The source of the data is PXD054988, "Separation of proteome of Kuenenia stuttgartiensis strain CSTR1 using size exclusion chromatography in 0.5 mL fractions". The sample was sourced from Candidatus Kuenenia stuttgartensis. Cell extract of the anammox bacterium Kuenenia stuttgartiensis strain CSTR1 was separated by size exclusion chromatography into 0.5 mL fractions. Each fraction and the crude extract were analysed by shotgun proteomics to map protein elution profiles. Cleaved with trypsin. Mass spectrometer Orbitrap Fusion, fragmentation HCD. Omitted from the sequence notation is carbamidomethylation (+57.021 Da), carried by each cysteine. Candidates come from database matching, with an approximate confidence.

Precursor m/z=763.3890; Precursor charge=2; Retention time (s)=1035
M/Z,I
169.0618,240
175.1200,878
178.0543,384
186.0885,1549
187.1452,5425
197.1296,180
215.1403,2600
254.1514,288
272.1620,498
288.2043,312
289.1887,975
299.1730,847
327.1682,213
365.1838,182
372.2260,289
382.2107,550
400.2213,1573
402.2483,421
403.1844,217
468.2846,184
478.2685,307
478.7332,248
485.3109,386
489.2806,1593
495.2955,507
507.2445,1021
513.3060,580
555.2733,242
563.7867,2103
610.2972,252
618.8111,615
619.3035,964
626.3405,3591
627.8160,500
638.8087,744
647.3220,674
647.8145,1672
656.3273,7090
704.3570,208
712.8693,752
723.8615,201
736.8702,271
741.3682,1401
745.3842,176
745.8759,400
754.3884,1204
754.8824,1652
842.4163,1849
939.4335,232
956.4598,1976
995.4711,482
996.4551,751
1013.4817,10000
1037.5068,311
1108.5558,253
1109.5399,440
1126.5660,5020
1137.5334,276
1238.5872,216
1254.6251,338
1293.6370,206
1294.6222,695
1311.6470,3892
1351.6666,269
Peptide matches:
* TIGQLGNTDHSNIR - confident
Molecular formula: C62H104N22O23 | Error: -0.7 ppm | Bonds covered: 13 of 13 | Measured neutral mass: 1524.763 Da | Specificity: one end was not made by the enzyme | Order not shown by the fragments: none
Peaks accounted for: y1 = 175.1200; y2 = 288.2043; y3 = 402.2483; y4 = 489.2806; y5 = 626.3405; y6 = 741.3682; y7 = 842.4163; y8 = 956.4598; y8++ = 478.7332; y9 = 1013.4817; y9++ = 507.2445; y10 = 1126.5660; y10++ = 563.7867; y11 = 1254.6251; y11++ = 627.8160; y12 = 1311.6470; y12++ = 656.3273; y13++ = 712.8693; b2 = 215.1403; b3 = 272.1620; b4 = 400.2213; b5 = 513.3060; b10 = 1037.5068; b12 = 1238.5872; b13 = 1351.6666; y8-NH3 = 939.4335; y9-H2O = 995.4711; y9-NH3 = 996.4551; y10-H2O = 1108.5558; y10-NH3 = 1109.5399; y10-NH3++ = 555.2733; y11-H2O++ = 618.8111; y11-NH3++ = 619.3035; y12-H2O = 1293.6370; y12-NH3 = 1294.6222; y12-H2O++ = 647.3220; y12-NH3++ = 647.8145; y13-NH3++ = 704.3570; b2-H2O = 197.1296; b3-H2O = 254.1514; b4-H2O = 382.2107; b5-H2O = 495.2955; a2 = 187.1452; a4 = 372.2260; a5 = 485.3109; p-H2O++ = 754.3884; p-NH3++ = 754.8824; internal GQ = 186.0885; internal IGQ = 299.1730